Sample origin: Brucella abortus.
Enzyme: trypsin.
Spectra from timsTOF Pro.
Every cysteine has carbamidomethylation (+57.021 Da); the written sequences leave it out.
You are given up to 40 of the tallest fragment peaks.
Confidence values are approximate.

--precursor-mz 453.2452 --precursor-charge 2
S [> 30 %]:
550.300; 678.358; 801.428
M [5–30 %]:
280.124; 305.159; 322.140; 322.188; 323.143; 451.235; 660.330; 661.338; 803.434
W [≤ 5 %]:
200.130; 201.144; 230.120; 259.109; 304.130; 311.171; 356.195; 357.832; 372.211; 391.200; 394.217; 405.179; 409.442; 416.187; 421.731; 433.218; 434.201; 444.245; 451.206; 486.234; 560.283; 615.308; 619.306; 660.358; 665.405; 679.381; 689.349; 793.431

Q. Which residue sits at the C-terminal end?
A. R, arginine.

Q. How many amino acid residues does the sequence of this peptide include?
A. It contains 7 residues.

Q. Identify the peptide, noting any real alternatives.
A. NLQVEFR
Conf.: firm, 98%
Other contenders: n/a

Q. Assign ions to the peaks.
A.
305.159: y2-17
322.188: y2
356.195: b3
433.218: y3-18
434.201: y3-17
444.245: precursor-18^2
451.235: y3
550.300: y4
661.338: y5-17
678.358: y5

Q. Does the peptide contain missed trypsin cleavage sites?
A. It has none.

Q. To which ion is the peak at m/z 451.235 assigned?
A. That peak, m/z 451.235, is y3: the last 3 residues (EFR), charge 1+.